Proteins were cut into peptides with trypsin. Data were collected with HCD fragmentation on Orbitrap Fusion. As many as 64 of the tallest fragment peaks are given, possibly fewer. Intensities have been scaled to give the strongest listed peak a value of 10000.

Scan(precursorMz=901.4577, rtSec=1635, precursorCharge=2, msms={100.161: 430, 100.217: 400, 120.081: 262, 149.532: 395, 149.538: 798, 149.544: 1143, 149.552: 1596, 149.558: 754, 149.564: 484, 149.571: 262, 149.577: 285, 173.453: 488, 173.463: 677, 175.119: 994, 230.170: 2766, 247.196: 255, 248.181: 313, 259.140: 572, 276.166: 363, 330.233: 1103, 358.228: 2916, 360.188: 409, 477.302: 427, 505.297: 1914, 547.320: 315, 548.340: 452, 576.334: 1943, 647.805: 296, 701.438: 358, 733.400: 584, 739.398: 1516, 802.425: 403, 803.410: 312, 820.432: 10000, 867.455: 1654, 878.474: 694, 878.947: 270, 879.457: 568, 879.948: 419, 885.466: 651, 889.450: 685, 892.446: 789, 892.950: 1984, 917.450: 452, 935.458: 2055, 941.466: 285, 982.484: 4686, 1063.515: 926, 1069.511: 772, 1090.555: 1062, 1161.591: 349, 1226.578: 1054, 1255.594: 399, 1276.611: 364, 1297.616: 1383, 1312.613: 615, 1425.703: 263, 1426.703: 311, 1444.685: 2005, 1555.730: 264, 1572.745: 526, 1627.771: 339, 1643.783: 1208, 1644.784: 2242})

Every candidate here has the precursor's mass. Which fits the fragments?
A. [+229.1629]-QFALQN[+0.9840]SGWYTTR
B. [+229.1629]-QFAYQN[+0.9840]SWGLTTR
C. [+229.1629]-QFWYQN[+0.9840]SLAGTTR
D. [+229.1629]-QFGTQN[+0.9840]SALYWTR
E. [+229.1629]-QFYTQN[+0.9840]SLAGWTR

B.

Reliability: 99%
Marked peaks:
* 120.08 = immonium F
* 175.12 = y1
* 230.17 = whole tag
* 259.14 = y2-NH3
* 276.17 = y2
* 330.23 = a1
* 358.23 = b1
* 360.19 = y3-NH3
* 477.30 = a2
* 505.30 = b2
* 547.32 = y5
* 548.34 = a3
* 576.33 = b3
* 733.40 = y6
* 739.40 = b4
* 802.43 = y7-H2O
* 803.41 = y7-NH3
* 820.43 = y7
* 867.46 = b5
* 892.45 = prec-H2O++
* 892.95 = prec-NH3++
* 917.45 = y8-H2O
* 935.46 = y8
* 982.48 = b6
* 1063.52 = y9
* 1069.51 = b7
* 1226.58 = y10
* 1255.59 = b8
* 1297.62 = y11
* 1312.61 = b9
* 1425.70 = b10
* 1426.70 = b10 isotope
* 1444.69 = y12